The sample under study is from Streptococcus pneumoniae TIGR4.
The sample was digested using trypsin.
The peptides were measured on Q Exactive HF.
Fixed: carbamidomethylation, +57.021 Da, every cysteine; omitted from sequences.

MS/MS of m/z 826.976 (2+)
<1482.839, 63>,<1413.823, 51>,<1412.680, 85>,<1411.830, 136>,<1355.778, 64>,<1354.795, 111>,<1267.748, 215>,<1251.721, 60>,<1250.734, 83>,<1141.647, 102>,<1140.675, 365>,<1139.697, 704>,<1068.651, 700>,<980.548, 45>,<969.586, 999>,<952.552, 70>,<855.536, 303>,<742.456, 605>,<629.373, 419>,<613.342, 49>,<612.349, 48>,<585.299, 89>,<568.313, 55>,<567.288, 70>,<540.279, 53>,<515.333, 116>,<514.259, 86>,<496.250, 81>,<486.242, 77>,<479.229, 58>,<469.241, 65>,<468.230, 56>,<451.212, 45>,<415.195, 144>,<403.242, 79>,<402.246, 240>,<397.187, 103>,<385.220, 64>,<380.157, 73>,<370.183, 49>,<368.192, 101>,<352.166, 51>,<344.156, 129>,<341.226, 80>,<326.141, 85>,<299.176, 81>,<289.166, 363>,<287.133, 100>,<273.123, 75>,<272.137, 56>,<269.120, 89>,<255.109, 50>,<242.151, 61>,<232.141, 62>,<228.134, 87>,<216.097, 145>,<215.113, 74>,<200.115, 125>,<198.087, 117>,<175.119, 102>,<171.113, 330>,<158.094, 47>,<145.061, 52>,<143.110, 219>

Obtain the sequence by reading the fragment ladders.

At charge 2+, a precursor m/z of 826.976 gives a neutral mass of 1651.937 Da.

y-ion series, C-terminus onward, starting at 19.018 (water plus a proton):
y1 175.119: +156.101 = R
y2 232.141: +57.022 = G
y3 289.166: +57.025 = G
y4 402.246: +113.080 = L/I
y5 515.333: +113.087 = L/I
y6 629.373: +114.040 = N
y7 742.456: +113.083 = L/I
y8 855.536: +113.080 = L/I
y9 969.586: +114.050 = N
y10 1068.651: +99.065 = V
y11 1139.697: +71.046 = A
y12 1267.748: +128.051 = Q
y13 1354.795: +87.047 = S
y? 1482.839: +128.044 = perhaps Q, or A + G (order unknown)
MH+ - last y ion: 170.11 = perhaps A + V, or G + L/I (order unknown)

The b ions, taken from the N-terminus, build up from a proton (1.007):
b2 171.113: +170.106 = perhaps A + V, or G + L/I (order unknown)
b3 242.151: +71.038 = A
b4 299.176: +57.025 = G
b6 514.259: +215.083 = perhaps N + T, or Q + S (order unknown)
b7 585.299: +71.040 = A
b? 1251.721: +666.422 = a gap that this step does not resolve

From these steps alone: [gap 170.106]AGSQAVNLLNLLGGR. Leu and Ile weigh the same, so both are written L.

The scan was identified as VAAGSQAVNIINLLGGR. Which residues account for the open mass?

VA weighs 170.106, for the gap of 170.106.
Peptide mass: 1651.937 Da (calculated).

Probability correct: 99%
Matched peaks: 145.061 GS internal; 158.094 y1-NH3; 171.113 b2; 175.119 y1; 198.087 SQ-H2O internal; 215.113 y2-NH3; 216.097 SQ internal; 228.134 NI internal; 232.141 y2; 242.151 b3; 272.137 y3-NH3; 287.133 SQA internal; 289.166 y3; 299.176 b4; 344.156 AGSQ internal; 368.192 b5-H2O; 385.220 y4-NH3; 402.246 y4; 496.250 b6-H2O; 514.259 b6; 515.333 y5; 567.288 b7-H2O; 585.299 b7; 612.349 y6-NH3; 629.373 y6; 742.456 y7; 855.536 y8; 952.552 y9-NH3; 969.586 y9; 1068.651 y10; 1139.697 y11; 1250.734 y12-NH3; 1251.721 b13; 1267.748 y12; 1354.795 y13; 1482.839 y15